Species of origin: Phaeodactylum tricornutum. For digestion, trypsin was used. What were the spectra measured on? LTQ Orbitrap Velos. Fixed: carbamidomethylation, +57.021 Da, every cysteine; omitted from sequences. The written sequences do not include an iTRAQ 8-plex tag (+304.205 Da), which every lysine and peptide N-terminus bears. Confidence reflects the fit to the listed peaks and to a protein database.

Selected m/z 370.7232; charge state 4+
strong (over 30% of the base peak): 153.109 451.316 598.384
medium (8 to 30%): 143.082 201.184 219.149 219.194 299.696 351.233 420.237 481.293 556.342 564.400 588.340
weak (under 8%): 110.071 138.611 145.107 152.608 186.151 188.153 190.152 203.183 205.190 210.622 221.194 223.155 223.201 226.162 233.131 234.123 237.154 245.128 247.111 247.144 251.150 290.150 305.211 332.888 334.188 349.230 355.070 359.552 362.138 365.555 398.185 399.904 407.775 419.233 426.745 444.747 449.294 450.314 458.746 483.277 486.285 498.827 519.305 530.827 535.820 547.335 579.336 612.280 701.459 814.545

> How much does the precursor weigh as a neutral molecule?
1478.864 Da, i.e. (m/z − 1.00728) × 4.

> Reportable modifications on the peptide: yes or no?
Yes, the peptide bears oxidation on M3.

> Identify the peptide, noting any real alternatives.
DVM(ox)IHLK 99%

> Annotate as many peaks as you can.
451.316 -> y1, 420.237 -> b1, 351.233 -> y3^2+, 481.293 -> y5^2+, 564.400 -> y2, 701.459 -> y3, 530.827 -> y6^2+, 407.775 -> y4^2+, 110.071 -> immonium H, 449.294 -> y5-CH4SO^2+, 305.211 -> whole tag, 519.305 -> b2, 498.827 -> y6-CH4SO^2+, 398.185 -> int. M(ox)IH, 458.746 -> b5^2+, 814.545 -> y4, 226.162 -> y1^2+

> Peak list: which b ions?
b1, b2 and b5.